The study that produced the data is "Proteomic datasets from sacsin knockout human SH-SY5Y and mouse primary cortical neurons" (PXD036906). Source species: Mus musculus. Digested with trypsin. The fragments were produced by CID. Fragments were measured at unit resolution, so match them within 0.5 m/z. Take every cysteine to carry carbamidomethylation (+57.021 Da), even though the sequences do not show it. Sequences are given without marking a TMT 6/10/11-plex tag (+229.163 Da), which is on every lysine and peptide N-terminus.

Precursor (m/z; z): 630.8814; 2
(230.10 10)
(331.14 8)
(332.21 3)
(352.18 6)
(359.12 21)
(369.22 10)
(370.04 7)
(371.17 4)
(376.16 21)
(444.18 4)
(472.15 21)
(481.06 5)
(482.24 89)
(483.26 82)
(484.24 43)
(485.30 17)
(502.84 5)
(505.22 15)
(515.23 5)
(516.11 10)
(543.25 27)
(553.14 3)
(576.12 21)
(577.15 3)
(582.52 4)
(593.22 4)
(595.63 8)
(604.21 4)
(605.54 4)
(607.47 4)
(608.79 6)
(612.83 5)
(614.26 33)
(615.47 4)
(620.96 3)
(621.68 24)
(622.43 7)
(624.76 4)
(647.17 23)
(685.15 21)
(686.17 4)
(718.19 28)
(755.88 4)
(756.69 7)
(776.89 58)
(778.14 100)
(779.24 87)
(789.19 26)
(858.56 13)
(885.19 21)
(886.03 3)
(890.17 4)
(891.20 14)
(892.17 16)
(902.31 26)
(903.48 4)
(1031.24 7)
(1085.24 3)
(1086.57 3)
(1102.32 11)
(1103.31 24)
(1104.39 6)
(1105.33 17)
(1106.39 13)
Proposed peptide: ELAAAAEK (very strong, 99%)
Chemical formula: C50[13C]8H99N11[15N]2O17
Theoretical neutral mass: 1259.7491 Da
Error: -0.7 ppm
Share of listed intensity explained: 33%
Bond coverage: 7 of 7
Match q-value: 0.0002
From protein: Sterile alpha motif domain-containing protein 14 (Samd14, Q8K070)
Protein positions: 385-392
Protein's organism: Mus musculus
Residues whose order the peaks leave open: none
Peaks accounted for: 376.16 y1, 505.22 y2, 576.12 y3, 647.17 y4, 718.19 y5, 789.19 y6, 902.31 y7, 472.15 b2, 543.25 b3, 614.26 b4, 685.15 b5, 885.19 b7, 331.14 a1, 444.18 a2, 515.23 a3, 359.12 b1 or y1-NH3, 621.68 precursor-H2O^2, 577.15 y3+i, 686.17 b5+i, 886.03 b7+i, 903.48 y7+i